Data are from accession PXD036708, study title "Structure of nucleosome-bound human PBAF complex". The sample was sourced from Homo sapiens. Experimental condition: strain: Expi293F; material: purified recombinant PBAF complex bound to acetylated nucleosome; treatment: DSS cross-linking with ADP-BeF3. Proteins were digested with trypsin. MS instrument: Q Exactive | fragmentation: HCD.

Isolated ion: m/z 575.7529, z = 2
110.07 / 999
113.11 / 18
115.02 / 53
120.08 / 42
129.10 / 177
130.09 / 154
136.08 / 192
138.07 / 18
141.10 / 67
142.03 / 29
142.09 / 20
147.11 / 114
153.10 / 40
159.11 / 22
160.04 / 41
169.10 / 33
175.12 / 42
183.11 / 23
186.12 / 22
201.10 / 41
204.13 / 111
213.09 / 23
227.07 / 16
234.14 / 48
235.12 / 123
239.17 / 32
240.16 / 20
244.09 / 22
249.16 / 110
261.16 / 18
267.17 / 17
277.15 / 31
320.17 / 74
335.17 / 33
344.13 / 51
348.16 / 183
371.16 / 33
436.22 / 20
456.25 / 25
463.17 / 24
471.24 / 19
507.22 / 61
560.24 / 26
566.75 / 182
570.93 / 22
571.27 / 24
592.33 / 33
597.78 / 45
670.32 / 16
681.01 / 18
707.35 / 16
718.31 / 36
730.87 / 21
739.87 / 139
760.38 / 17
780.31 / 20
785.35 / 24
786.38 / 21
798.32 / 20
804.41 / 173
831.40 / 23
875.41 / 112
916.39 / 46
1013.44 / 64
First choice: HPMDFSTM(cam)K [75%]
Peak assignments:
110.07: immonium H
120.08: immonium F
129.10: y1-H2O
130.09: y1-NH3
147.11: y1
235.12: b2
335.17: y2
344.13: internal-PMD
436.22: y3
463.17: b4-H2O
507.22: y8++
566.75: p-H2O++
670.32: y5
785.35: y6
798.32: b7-H2O
916.39: y7
1013.44: y8